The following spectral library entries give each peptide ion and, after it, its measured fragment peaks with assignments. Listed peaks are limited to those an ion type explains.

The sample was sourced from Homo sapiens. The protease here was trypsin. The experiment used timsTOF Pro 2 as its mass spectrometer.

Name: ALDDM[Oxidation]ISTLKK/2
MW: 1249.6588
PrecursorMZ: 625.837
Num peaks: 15
378.093 2 internal DDM[Oxidation]
489.346 3 y4
533.774 9 y9++
562.214 5 b5
576.366 20 y5
590.315 4 y10++
657.289 3 b6-H2O
689.461 20 y6
836.485 5 y7
934.494 3 y8-NH3
951.515 21 y8
1002.549 16 y9-CH4SO
1049.527 4 y9-NH3
1066.541 24 y9
1250.658 100 precursor
ID confidence: almost certain

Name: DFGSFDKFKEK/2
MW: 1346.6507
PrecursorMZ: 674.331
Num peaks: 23
235.107 3 a2
320.122 2 b3
389.140 2 b4-H2O
404.264 2 internal KFK
407.155 3 b4
536.221 3 b5-H2O
538.268 2 internal FDKF
551.311 3 y4
601.273 2 b10++
651.244 3 b6-H2O
669.248 3 b6
679.412 3 y5
776.429 3 y6-H2O
794.438 7 y6
926.389 2 b8-H2O
941.505 8 y7
944.415 5 b8
1028.556 17 y8
1067.542 2 y9-H2O
1072.512 3 b9
1085.559 40 y9
1232.622 11 y10
1347.653 100 precursor
ID confidence: almost certain